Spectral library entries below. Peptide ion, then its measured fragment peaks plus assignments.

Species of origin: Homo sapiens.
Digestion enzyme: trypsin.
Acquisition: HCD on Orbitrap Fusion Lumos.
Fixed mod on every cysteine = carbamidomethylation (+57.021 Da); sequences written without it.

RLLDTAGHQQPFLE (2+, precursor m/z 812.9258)
560.796(100) = b_10(2+); 1120.585(99) = b_10; 992.523(58) = b_9; 245.128(55); 505.268(52) = y_4;
1092.591(50) = a_10; 560.286(49); 864.467(46) = b_8; 810.465(45); 496.767(45) = b_9(2+);
498.303(41) = b_4; 683.358(36) = b_12(2+)+i; 682.858(34) = b_12(2+); 809.462(32); 1244.564(27);
707.355(27); 217.133(26); 668.861(23); 171.076(22); 441.250(22);
1394.679(21); 261.144(20) = y_2; 307.143(20); 727.410(20) = b_7; 739.901(20);
358.212(19) = int. PFL; 804.911(19) = precursor-NH3(2+)+i; 964.533(19) = a_9; 155.081(19); 175.118(18);
546.799(17); 1243.564(17); 804.411(17) = precursor-NH3(2+); 609.323(16) = b_11(2+); 923.387(16);
505.781(15); 147.112(15); 816.384(14); 976.519(14); 1184.552(14);
552.284(14) = b_10-NH3(2+); 782.472(14); 1142.573(14); 432.738(14) = b_8(2+); 945.446(13);
232.140(13); 764.342(13); 836.472(13) = a_8; 1190.576(12); 257.124(12);
183.149(12); 943.452(12); 739.407(11); 794.344(11); 974.495(11);
915.447(11); 1027.511(11); 585.216(11); 551.792(11) = b_10-H2O(2+); 136.075(11);
612.310(10); 418.741(10); 398.250(10); 186.087(10); 627.385(10);
1070.426(10); 1103.560(10) = b_10-NH3; 670.382(10) = b_6; 781.466(10); 226.118(10);
835.424(9); 674.346(9) = b_12-NH3(2+); 693.376(9); 660.850(9); 619.297(9);
913.971(9); 806.421(9); 284.124(9); 336.119(9); 1069.510(9);
615.313(8) = y_5-H2O; 725.901(8); 698.350(8); 381.176(8); 815.378(8);
482.769(8); 738.427(8); 697.847(8); 143.081(8); 878.372(7);
633.319(7) = y_5; 1348.641(7); 1194.597(7); 699.318(7); 268.129(7);
178.229(7); 242.113(7); 201.123(7); 300.118(7); 211.144(7)
Match probability: 99%